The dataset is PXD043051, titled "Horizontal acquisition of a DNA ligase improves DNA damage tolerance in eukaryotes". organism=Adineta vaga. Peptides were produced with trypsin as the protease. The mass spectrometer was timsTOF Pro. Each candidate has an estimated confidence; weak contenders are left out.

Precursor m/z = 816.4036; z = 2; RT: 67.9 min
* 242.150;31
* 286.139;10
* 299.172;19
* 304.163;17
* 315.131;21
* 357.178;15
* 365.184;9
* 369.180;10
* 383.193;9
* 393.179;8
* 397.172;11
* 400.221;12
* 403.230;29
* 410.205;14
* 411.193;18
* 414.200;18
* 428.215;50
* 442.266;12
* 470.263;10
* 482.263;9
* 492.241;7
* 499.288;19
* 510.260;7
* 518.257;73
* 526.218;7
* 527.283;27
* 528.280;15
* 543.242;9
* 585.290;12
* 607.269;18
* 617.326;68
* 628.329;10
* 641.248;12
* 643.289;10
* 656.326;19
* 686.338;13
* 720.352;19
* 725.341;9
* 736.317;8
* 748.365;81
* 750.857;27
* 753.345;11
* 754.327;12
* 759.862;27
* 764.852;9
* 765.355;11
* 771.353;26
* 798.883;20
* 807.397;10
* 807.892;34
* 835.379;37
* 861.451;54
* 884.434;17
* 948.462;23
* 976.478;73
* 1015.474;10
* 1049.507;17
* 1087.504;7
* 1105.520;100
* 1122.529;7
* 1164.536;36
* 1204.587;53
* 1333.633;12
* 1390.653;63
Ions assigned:
| m/z | ion |
|---|---|
| 242.150 | b(2) |
| 286.139 | int. GEV |
| 299.172 | b(3) |
| 304.163 | y(2) |
| 315.131 | int. QGE |
| 400.221 | a(4) |
| 403.230 | y(3) |
| 410.205 | b(4)-H2O |
| 414.200 | int. QGEV |
| 428.215 | b(4) |
| 499.288 | a(5) |
| 510.260 | b(5)-NH3 |
| 518.257 | y(4) |
| 527.283 | b(5) |
| 617.326 | y(5) |
| 628.329 | a(6) |
| 656.326 | b(6) |
| 748.365 | y(6) |
| 750.857 | y(13)-H2O++ |
| 753.345 | b(7)-H2O |
| 754.327 | b(7)-NH3 |
| 759.862 | y(13)++ |
| 771.353 | b(7) |
| 807.397 | prec-H2O++ |
| 807.892 | prec-NH3++ |
| 861.451 | y(7) |
| 884.434 | b(8) |
| 976.478 | y(8) |
| 1015.474 | b(9) |
| 1087.504 | y(9)-H2O |
| 1105.520 | y(9) |
| 1204.587 | y(10) |
| 1333.633 | y(11) |
| 1390.653 | y(12) |
Ranking:
1. LQGEVEDLMVDVER - 0.99
Modified residues: none
Chemical formula: C68H114N18O26S
Calculated mass: 1630.7872 Da
Mass error: +3.3 ppm
Share of listed intensity explained: 72%